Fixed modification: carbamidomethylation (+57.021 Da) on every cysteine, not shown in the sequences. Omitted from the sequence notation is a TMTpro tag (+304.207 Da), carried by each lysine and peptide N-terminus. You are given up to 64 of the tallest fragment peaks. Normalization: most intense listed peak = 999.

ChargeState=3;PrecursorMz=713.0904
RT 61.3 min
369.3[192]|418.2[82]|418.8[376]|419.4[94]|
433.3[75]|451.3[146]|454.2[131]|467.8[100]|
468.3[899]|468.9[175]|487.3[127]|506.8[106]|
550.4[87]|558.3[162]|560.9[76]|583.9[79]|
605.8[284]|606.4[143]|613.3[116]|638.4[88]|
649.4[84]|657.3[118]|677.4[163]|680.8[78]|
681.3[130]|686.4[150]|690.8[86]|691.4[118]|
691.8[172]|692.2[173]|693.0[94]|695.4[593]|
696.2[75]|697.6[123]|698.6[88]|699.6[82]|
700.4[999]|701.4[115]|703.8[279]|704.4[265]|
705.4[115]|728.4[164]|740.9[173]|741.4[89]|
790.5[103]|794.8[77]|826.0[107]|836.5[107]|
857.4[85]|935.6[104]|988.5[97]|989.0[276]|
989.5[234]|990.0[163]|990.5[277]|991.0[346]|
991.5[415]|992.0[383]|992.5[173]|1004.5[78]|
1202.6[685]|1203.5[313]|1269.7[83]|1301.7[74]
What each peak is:
* 487.3 = y4
* 558.3 = y5 +A
* 657.3 = y6 +V
* 728.4 = y7 +A
* 857.4 = y8 +E
* 1004.5 = y9 +F
* 1202.6 = y11 +PT
* 1301.7 = y12 +V
* 369.3 = b1^2 +K
* 836.5 = b2 +V
* 418.8 = b2^2
* 935.6 = b3 +V
* 468.3 = b3^2
* 740.9 = b8^2
* 790.5 = b9^2 +V
* 826.0 = b10^2 +A
* 1203.5 = y11+i
Rank 1: KVVPTFEAVAPQSR (prob. 0.99)
PTMs: only the fixed ones | Molecular formula: C85[13C]14H163N21[15N]4O26 | Calculated monoisotopic mass: 2136.2552 Da | Precursor mass error: -2.7 ppm | Share of listed intensity explained: 32% | Protein match: HAUS augmin-like complex subunit 5 (HAUS5, O94927)

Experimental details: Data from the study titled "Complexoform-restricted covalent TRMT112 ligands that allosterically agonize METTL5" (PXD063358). The analysed material came from Homo sapiens. Conditions of this sample: strain: Ramos; material: cells; extract: streptavidin enrichment of probe-labelled proteins (protein-directed ABPP); method: TMT multiplex, MS3, Orbitrap; multiplexed conditions: DMSO or competitors FWG-1A, FWG-1B, FWG-2A, FWG-2B (50 µM, 3 h) followed by alkyne probes FWG-3A, FWG-3B, FWG-4A, FWG-4B (10 µM, 1 h); fraction: 09. Peptides were produced with trypsin as the protease. For these spectra the fragmentation method was CID. Fragments were measured at unit resolution, so match them within 0.5 m/z.